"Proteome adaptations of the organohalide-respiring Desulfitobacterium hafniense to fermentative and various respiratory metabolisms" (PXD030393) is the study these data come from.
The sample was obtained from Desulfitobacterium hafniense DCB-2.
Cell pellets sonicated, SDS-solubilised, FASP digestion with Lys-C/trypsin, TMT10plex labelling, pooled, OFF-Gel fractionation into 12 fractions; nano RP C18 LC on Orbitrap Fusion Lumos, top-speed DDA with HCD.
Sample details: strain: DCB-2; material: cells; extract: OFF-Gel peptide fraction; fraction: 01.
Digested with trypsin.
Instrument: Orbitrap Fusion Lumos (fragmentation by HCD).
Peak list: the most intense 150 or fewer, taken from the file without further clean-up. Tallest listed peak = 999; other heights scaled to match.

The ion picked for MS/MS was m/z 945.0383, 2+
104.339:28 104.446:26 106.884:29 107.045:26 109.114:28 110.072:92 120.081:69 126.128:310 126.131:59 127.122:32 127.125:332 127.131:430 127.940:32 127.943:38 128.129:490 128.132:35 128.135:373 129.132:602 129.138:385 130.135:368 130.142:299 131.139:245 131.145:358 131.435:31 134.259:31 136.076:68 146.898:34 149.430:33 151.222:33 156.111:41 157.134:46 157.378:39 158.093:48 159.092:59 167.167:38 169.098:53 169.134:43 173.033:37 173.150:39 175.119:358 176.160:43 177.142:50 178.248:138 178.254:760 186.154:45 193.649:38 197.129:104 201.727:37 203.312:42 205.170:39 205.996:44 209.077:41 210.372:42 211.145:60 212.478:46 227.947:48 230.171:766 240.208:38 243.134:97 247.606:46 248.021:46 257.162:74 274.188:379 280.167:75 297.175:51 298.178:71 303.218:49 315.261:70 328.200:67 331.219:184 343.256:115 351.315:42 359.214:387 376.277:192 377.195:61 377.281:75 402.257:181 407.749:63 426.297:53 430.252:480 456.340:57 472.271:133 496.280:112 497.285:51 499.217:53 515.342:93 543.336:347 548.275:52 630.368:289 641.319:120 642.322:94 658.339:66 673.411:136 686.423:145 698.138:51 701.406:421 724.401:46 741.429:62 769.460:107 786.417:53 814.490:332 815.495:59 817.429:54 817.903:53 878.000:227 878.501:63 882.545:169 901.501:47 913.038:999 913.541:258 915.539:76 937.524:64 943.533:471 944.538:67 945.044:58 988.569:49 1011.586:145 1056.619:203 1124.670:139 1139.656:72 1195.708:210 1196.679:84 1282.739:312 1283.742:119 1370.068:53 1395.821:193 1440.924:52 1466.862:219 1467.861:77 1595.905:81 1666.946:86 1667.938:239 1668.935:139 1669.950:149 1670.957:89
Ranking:
#1 [TMT6plex]-EALSALELM[Oxidation]GLLEVR (confidence 99%)
Mods: a TMT 6/10/11-plex tag on the N-terminus and oxidation on M9; Elemental formula: C80[13C]4H146N19[15N]O26S; Calculated monoisotopic mass: 1888.0542 Da; Intensity explained: 65%; Cleavages seen: 10 of 14; Protein match: GntR domain protein (Dhaf_3404, B8FPJ0); Species: Desulfitobacterium hafniense; Neutral mass: 1888.062 Da
Fragment ions: 126.128: reporter ion | 126.131: reporter ion | 127.122: reporter ion | 127.125: reporter ion | 127.131: reporter ion | 128.129: reporter ion | 128.132: reporter ion | 128.135: reporter ion | 129.132: reporter ion | 129.138: reporter ion | 130.135: reporter ion | 130.142: reporter ion | 131.139: reporter ion | 131.145: reporter ion | 158.093: y1-NH3 | 175.119: y1 | 230.171: cleaved tag | 257.162: y2-NH3 | 274.188: y2 | 331.219: a1 | 359.214: b1 | 402.257: a2 | 430.252: b2 | 515.342: a3 | 543.336: b3 | 630.368: b4 | 673.411: a5 | 686.423: y6 | 701.406: b5 | 769.460: y7-CH4SO | 814.490: b6 | 815.495: b6 13C | 882.545: y8-CH4SO | 913.038: precursor-CH4SO++ | 913.541: precursor-CH4SO++ 13C | 945.044: precursor++ | 1011.586: y9-CH4SO | 1056.619: b8 | 1124.670: y10-CH4SO | 1139.656: b9-CH4SO | 1195.708: y11-CH4SO | 1196.679: b10-CH4SO | 1282.739: y12-CH4SO | 1283.742: y12-CH4SO 13C | 1395.821: y13-CH4SO | 1466.862: y14-CH4SO | 1467.861: y14-CH4SO 13C